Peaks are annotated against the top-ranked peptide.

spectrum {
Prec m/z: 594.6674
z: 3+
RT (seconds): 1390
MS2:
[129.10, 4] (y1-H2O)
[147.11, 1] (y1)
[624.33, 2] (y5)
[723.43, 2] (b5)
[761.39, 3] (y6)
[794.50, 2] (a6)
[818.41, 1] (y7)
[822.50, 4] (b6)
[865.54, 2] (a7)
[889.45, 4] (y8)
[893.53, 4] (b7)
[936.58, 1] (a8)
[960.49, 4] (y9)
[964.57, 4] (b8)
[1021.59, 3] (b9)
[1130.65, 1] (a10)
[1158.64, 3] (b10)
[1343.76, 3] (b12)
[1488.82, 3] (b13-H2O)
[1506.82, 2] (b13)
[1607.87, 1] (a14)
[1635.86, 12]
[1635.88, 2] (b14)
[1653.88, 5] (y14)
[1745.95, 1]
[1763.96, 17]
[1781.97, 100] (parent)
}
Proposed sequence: KRYKFVAAGHGKYEK
Reliability: 99%
Backbone bonds with an ion: 10 of 14; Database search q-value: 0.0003; Organism: Bos taurus; Residues the ladder does not order: R2-F5, G11-K12

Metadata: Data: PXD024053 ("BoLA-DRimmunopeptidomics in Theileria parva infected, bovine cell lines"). Derived from Bos taurus. Sample preparation did not include digestion with a protease.